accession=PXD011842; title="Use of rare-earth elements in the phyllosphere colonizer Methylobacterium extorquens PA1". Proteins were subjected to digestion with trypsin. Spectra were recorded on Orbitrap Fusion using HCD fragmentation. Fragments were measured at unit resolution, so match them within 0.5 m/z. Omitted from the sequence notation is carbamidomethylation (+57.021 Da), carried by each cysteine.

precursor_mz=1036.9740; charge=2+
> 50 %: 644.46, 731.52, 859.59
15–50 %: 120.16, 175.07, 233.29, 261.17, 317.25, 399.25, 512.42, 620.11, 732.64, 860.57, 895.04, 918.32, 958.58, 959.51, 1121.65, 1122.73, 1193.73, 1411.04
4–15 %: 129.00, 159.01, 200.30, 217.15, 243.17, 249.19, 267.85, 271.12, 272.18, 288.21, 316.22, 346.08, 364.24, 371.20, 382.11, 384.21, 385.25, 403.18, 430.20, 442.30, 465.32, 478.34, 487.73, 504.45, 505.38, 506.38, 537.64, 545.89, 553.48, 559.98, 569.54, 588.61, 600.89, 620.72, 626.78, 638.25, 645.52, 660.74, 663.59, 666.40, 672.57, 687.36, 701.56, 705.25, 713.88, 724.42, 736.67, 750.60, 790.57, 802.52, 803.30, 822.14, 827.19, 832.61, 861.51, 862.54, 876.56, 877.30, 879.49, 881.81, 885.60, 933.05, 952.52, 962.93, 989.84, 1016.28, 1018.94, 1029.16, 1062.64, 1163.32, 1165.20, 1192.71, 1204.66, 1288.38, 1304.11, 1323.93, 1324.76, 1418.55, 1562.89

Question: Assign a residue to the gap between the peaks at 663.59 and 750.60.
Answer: Between the peaks lies a gap of 87.01, matching serine (S), for which the residue mass is 87.03.

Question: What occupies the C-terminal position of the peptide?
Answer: It is arginine (R).

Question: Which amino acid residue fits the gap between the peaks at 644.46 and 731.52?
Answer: Difference 87.06, in line with serine (S) (residue mass 87.03).

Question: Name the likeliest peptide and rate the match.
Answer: LFTDWSMAYVGASPDDAAR [0.99]

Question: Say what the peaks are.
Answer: y1 at 175.07, y3 at 317.25, y6 at 644.46, y7 at 731.52, y8 at 802.52, y9 at 859.59, y10 at 958.58, y11 at 1121.65, y12 at 1192.71, y13 at 1323.93, b2 at 261.17, b5 at 663.59, b6 at 750.60, b8 at 952.52, b2-H2O at 243.17, b12-H2O at 1324.76, a2 at 233.29, imm. F at 120.16, y7 isotope at 732.64, y9 isotope at 860.57, y10 isotope at 959.51, y11 isotope at 1122.73

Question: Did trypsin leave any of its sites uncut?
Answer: No, none.

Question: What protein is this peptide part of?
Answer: BLUF domain-containing protein (KEC54_22665, A0AAX3WCS0), residues 94 to 112 (shared; other genes: 1).